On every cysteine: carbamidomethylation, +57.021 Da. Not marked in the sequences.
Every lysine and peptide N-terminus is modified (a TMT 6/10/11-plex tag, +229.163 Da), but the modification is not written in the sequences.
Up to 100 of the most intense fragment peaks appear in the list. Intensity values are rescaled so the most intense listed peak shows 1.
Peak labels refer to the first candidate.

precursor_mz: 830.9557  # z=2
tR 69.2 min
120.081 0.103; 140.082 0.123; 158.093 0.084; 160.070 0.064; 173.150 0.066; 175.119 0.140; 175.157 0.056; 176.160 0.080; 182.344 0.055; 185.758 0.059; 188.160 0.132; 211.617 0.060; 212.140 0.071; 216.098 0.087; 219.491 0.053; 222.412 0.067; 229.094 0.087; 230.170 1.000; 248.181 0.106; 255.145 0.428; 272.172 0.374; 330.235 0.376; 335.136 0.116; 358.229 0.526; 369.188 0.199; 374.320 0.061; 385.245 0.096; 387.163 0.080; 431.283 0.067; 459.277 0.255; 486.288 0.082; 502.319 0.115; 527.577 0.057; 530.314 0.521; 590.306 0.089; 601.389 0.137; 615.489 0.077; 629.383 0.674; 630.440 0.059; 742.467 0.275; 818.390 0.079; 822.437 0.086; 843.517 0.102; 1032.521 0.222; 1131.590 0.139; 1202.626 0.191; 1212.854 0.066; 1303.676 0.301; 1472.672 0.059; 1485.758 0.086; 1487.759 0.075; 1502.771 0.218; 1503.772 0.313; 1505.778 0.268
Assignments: y1 = 175.119 | y2 = 272.172 | y5 = 590.306 | y7 = 818.390 | y9 = 1032.521 | y10 = 1131.590 | y11 = 1202.626 | y12 = 1303.676 | b1 = 358.229 | b2 = 459.277 | b3 = 530.314 | b4 = 629.383 | b5 = 742.467 | b6 = 843.517 | y1-NH3 = 158.093 | y2-NH3 = 255.145 | y3-NH3 = 369.188 | a1 = 330.235 | a2 = 431.283 | a3 = 502.319 | a4 = 601.389 | prec-NH3^2 = 822.437 | int TN = 216.098 | int NN = 229.094 | int TAVI = 385.245 | int TNNG = 387.163 | F immonium = 120.081 | tag ion = 230.170
Possible sequences: {"QTAVITNNGFNPR": "99%"}
Chemical formula: C69[13C]4H118N21[15N]O22 | Bond coverage: 9 of 12 | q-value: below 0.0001 | Order not shown by the fragments: G9-N11

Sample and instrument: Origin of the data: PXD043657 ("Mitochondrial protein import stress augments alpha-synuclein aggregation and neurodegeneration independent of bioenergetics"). organism=Mus musculus. Experimental condition: material: spinal cord, Triton X-100 insoluble fraction; extract: 0.5% Triton X-100 insoluble fraction. The digesting enzyme was trypsin. Measured on Orbitrap Fusion Lumos.